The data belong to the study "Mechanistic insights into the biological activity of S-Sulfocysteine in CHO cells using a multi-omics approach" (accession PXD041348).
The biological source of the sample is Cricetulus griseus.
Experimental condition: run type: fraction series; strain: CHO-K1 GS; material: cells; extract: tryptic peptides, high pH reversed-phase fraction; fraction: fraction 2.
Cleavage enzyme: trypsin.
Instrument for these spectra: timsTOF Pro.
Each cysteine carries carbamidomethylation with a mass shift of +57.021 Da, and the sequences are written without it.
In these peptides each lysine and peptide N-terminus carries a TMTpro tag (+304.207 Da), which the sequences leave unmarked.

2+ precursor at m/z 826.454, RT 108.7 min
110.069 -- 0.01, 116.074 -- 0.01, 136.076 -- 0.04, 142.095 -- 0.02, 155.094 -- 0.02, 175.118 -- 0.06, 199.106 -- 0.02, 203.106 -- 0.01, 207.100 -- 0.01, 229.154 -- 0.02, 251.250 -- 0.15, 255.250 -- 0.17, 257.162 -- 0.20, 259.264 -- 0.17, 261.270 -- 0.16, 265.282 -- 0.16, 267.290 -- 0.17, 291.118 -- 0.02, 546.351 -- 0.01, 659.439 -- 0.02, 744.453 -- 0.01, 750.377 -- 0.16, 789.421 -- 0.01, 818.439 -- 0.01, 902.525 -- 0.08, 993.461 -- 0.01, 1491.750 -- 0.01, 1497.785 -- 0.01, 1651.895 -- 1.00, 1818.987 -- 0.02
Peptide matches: {"QLLQDPESYVR": "very likely"}
Modifications: only the fixed ones | Elemental formula: C67[13C]7H119N17[15N]2O23 | Theoretical neutral mass: 1650.8902 Da | Explained intensity: 57% | Bond coverage: 4 of 10 | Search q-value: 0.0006 | Organism: Cricetulus griseus | Observed mass: 1650.893 Da | Residues the ladder does not order: Q1-L2, Q4-D5, P6-V10
Ion assignments: precursor 1651.895 | y2-NH3 257.162 | y6 750.377 | b5 902.525 | y1 175.118 | immonium Y 136.076 | b3 659.439 | y8 993.461 | b2 546.351